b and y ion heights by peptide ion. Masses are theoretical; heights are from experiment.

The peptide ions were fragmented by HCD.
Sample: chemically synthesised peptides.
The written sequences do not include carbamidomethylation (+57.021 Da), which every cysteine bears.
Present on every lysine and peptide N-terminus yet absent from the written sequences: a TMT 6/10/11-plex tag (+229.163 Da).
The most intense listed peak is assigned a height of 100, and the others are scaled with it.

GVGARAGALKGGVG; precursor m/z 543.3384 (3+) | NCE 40
<peaks>
[175.108] 30 "y2"
[232.129] 2 "y3"
[287.192] 56 "b1"
[289.151] 7 "y4"
[335.714] 92 "b5^2"
[371.232] 11 "b6^2"
[380.250] 4 "y6^2"
[386.260] 100 "b2"
[399.743] 9 "b7^2"
[435.261] 12 "b8^2"
[443.282] 89 "b3"
[444.279] 18 "y8^2"
[479.798] 3 "y9^2"
[491.803] 15 "b9^2"
[514.319] 81 "b4"
[557.848] 7 "y10^2"
[593.367] 22 "y11^2"
[621.878] 32 "y12^2"
[646.409] 73 "y5"
[670.432] 16 "b10^2"
[671.412] 21 "y13^2"
[698.943] 26 "b11^2"
[759.493] 39 "y6"
[830.530] 16 "y7"
[869.515] 5 "b8"
[887.551] 36 "y8"
[958.588] 34 "y9"
[982.600] 18 "b9"
</peaks>

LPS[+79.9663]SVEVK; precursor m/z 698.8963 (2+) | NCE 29
<peaks>
[343.254] 100 "b1"
[376.276] 17 "y1"
[440.307] 1 "b2"
[475.344] 10 "y2"
[527.773] 4 "y7^2"
[604.387] 7 "y3"
[607.305] 1 "b3"
[703.455] 3 "y4"
[790.487] 9 "y5"
[922.448] 1 "b6"
[1054.538] 5 "y7"
</peaks>

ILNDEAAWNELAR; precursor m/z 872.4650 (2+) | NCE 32
<peaks>
[175.119] 48 "y1"
[246.156] 7 "y2"
[343.254] 100 "b1"
[359.240] 27 "y3"
[456.338] 41 "b2"
[488.283] 5 "y4"
[570.381] 17 "b3"
[602.326] 9 "y5"
[685.408] 71 "b4"
[788.405] 13 "y6"
[814.451] 29 "b5"
[859.442] 15 "y7"
[885.488] 25 "b6"
[930.479] 32 "y8"
[956.525] 58 "b7"
[1059.522] 60 "y9"
[1142.604] 15 "b8"
[1174.549] 16 "y10"
[1256.647] 7 "b9"
[1288.592] 38 "y11"
[1385.690] 16 "b10"
[1401.676] 64 "y12"
[1498.774] 6 "b11"
[1569.811] 12 "b12"
</peaks>

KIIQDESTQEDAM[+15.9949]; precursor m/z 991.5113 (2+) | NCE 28
<peaks>
[166.053] 12 "y1"
[237.090] 7 "y2"
[352.117] 5 "y3"
[481.160] 4 "y4"
[587.428] 6 "b1"
[593.366] 6 "b6^2"
[609.218] 3 "y5"
[636.882] 4 "b7^2"
[687.406] 6 "b8^2"
[700.512] 6 "b2"
[710.266] 3 "y6"
[751.435] 19 "b9^2"
[797.298] 2 "y7"
[813.596] 8 "b3"
[815.956] 35 "b10^2"
[873.470] 100 "b11^2"
[908.988] 61 "b12^2"
[926.341] 3 "y8"
[941.655] 5 "b4"
[1056.682] 10 "b5"
[1185.724] 6 "b6"
[1272.756] 5 "b7"
[1373.804] 5 "b8"
[1501.863] 4 "b9"
[1630.905] 2 "b10"
[1745.932] 1 "b11"
</peaks>

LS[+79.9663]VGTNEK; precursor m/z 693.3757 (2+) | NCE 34
<peaks>
[343.254] 100 "b1"
[376.276] 87 "y1"
[505.318] 25 "y2"
[510.253] 20 "b2"
[609.321] 4 "b3"
[619.361] 27 "y3"
[720.409] 20 "y4"
[777.430] 94 "y5"
[876.499] 53 "y6"
[1010.476] 7 "b7"
</peaks>